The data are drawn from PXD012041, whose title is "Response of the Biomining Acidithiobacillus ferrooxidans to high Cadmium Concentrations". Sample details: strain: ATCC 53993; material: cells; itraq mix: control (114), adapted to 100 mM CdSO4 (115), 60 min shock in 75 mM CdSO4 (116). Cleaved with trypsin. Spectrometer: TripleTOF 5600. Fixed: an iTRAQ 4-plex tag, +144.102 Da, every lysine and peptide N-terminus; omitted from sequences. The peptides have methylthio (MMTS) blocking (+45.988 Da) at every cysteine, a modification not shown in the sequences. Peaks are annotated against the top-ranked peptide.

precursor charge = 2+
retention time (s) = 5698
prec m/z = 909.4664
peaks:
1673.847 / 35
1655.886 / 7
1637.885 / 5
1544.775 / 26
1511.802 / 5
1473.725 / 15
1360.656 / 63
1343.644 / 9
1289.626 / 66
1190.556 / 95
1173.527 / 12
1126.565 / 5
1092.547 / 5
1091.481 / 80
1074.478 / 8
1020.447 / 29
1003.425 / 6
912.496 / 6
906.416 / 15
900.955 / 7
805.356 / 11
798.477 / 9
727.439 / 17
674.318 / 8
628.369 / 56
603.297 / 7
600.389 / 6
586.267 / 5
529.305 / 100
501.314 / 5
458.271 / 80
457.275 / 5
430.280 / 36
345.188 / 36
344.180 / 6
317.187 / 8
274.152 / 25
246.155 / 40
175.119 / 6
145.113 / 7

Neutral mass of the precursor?
M = (m/z − 1.00728) × 2 = 1816.918 Da.

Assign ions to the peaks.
[(175.119, "y(1)"), (246.155, "y(2)"), (674.318, "y(6)"), (805.356, "y(7)"), (906.416, "y(8)"), (1020.447, "y(9)"), (1091.481, "y(10)"), (1190.556, "y(11)"), (1289.626, "y(12)"), (1360.656, "y(13)"), (1473.725, "y(14)"), (1544.775, "y(15)"), (274.152, "b(1)"), (345.188, "b(2)"), (458.271, "b(3)"), (529.305, "b(4)"), (628.369, "b(5)"), (727.439, "b(6)"), (798.477, "b(7)"), (586.267, "y(5)-NH3"), (1003.425, "y(9)-NH3"), (1074.478, "y(10)-NH3"), (1173.527, "y(11)-NH3"), (1343.644, "y(13)-NH3"), (317.187, "a(2)"), (430.280, "a(3)"), (501.314, "a(4)"), (900.955, "parent-NH3 2+")]

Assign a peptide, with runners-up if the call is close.
EALAVVANTMAQNDAR
Assignment confidence: 99%